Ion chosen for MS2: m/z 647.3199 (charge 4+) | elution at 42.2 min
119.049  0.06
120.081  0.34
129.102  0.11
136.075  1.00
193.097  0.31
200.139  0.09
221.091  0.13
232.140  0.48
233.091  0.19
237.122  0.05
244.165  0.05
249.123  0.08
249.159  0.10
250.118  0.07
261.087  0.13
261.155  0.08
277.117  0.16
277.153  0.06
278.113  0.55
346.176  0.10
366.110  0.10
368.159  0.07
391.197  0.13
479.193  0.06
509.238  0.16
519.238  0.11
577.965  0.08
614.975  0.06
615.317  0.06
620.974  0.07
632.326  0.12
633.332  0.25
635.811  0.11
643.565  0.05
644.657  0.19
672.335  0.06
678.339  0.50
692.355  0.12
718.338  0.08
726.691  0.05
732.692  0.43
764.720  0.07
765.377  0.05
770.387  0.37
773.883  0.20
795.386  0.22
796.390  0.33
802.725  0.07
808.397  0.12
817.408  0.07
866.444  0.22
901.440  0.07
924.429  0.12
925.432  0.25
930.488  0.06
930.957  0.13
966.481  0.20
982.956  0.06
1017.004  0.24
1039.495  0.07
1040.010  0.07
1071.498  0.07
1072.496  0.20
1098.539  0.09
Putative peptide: YNLYTAEGKYIFKERESFDGR [0.99]
Modifications: none
Calculated mass: 2585.2551 Da
Protein: Activating signal cointegrator 1 complex subunit 1 (ASCC1, Q8N9N2)
Precursor neutral mass: 2585.250 Da
Identified fragments: y2 = 232.140 | y10++ = 635.811 | y11++ = 692.355 | y12++ = 773.883 | y14++ = 866.444 | y14+++ = 577.965 | y15++ = 930.957 | y15+++ = 620.974 | y16++ = 966.481 | y16+++ = 644.657 | y17++ = 1017.004 | y17+++ = 678.339 | y18++ = 1098.539 | y18+++ = 732.692 | y19+++ = 770.387 | y20+++ = 808.397 | b2 = 278.113 | b3 = 391.197 | y12-NH3++ = 765.377 | b2-NH3 = 261.087 | a2 = 250.118 | LY-CO internal = 249.159 | LY internal = 277.153 | immonium F = 120.081 | immonium Y = 136.075

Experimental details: Source organism: Homo sapiens. Digestion of the proteins employed trypsin. The method of fragmentation was HCD.